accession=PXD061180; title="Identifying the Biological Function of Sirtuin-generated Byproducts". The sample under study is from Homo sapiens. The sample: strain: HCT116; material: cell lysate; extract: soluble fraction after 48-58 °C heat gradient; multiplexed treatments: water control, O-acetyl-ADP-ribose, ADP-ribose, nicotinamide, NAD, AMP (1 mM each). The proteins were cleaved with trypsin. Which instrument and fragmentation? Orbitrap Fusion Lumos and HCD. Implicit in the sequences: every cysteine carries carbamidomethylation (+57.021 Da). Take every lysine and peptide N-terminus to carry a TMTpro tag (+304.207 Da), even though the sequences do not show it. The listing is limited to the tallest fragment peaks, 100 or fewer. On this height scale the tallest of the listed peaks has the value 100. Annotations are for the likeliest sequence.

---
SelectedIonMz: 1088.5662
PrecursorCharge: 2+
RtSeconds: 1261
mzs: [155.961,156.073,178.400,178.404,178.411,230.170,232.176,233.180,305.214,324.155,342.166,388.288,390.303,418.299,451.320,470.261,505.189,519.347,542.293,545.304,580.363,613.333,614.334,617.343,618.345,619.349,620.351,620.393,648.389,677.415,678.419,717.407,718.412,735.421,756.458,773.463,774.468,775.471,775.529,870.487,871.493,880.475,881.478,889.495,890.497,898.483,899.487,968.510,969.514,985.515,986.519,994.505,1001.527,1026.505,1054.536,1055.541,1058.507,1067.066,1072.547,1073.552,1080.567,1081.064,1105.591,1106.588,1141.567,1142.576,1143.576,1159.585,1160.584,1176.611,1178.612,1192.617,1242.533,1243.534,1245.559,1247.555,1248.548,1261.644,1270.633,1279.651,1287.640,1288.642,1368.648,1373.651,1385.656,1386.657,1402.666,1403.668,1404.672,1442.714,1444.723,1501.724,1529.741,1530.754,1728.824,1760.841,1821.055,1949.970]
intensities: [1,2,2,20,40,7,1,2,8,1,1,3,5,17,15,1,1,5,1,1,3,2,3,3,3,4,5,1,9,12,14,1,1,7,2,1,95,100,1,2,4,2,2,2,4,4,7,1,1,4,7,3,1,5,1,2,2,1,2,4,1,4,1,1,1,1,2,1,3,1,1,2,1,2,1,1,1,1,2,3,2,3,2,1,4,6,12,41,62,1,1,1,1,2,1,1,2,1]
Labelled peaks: y4 at 774.468, b1 at 418.299, y1 at 451.320, y3 at 677.415, b10 at 1402.666, b3 at 648.389, tag ion at 305.214, b4 at 735.421, b2 at 519.347, a1 at 390.303, b5 at 898.483, y5-H2O at 871.493, b6 at 985.515, y2 at 580.363, b5-H2O at 880.475, y5 at 889.495, y4-H2O at 756.458, b9 at 1287.640, b7 at 1072.547, a5 at 870.487, internal-PPE at 324.155, b8-H2O M+1 at 1142.576, a3 at 620.393, b7-H2O at 1054.536, b8 at 1159.585, b8-H2O at 1141.567, b4-H2O at 717.407
Leading candidate: LTESYSSSQDPPEK (0.99)
Calculated monoisotopic mass: 2175.1192 Da; Mass error: -0.6 ppm; Explained intensity: 34%; Bonds covered: 13 of 13; Source protein: Ubiquitin-like modifier-activating enzyme 1 (UBA1, P22314); Residues: 614-627; Species: Homo sapiens; Cleavage: one end was not made by the enzyme